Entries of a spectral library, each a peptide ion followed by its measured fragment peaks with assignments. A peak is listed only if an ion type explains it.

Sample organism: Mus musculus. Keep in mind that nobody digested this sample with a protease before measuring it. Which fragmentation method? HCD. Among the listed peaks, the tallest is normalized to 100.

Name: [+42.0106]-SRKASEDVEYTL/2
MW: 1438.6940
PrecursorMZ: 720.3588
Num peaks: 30
102.06 17 a1
130.05 11 b1
132.10 18 y1
136.08 88 immonium Y
215.14 16 y2-18
233.15 99 y2
286.15 8 b2
332.11 11 internal SED
344.15 9 internal EDV
378.20 11 y3-18
396.21 14 y3
408.70 20 b7^2
449.23 6 b8-18^2
458.23 13 b8^2
485.28 8 b4
513.75 10 b9-18^2
522.75 55 b9^2
595.28 10 b10-18^2
604.28 46 b10^2
645.80 22 b11-18^2
654.81 19 b11^2
701.36 14 b6
711.35 28 parent-18^2
798.38 11 b7-18
816.39 51 b7
915.45 28 b8
1016.50 14 a9
1044.50 100 b9
1179.57 19 a10
1207.56 50 b10
Assignment confidence: 99%